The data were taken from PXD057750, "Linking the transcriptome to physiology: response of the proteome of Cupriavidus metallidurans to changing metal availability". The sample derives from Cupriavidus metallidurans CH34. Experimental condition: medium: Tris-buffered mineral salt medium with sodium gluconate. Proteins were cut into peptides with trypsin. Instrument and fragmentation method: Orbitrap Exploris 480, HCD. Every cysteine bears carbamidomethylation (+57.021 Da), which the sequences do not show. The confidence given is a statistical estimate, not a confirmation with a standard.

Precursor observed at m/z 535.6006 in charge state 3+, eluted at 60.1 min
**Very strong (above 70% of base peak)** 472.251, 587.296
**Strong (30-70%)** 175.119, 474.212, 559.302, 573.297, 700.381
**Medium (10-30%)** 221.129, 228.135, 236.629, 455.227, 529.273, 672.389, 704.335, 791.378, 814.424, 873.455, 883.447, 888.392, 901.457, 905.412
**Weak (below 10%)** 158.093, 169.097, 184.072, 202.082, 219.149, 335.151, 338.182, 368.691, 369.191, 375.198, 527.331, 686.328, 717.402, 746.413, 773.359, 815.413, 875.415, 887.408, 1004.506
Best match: RMEGIINSMTPAER
Reliability: 0.99
Next best: nothing close
Chemical formula: C65H113N21O22S2
Theoretical neutral mass: 1603.7810 Da
Share of listed intensity explained: 85%
Backbone bonds with an ion: 9 of 13
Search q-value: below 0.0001
Protein's organism: Cupriavidus metallidurans
Neutral mass: 1603.780 Da
Order not shown by the fragments: R1-G4, A12-E13
Fragment matches: y4 at 472.25, b5 at 587.30, y5 at 573.30, a5 at 559.30, b6 at 700.38, y1 at 175.12, b4 at 474.21, a6 at 672.39, y4(2+) at 236.63, b7 at 814.42, y7 at 791.38, y8 at 905.41, y6 at 704.34, b8 at 901.46, y4-17 at 455.23, b8-18 at 883.45, a8 at 873.46, y8-17 at 888.39, int IN at 228.14, y8-18 at 887.41, y7-18 at 773.36, int PA at 169.10, y1-17 at 158.09, int NS at 202.08, y3 at 375.20, int NS-18 at 184.07, y6-18 at 686.33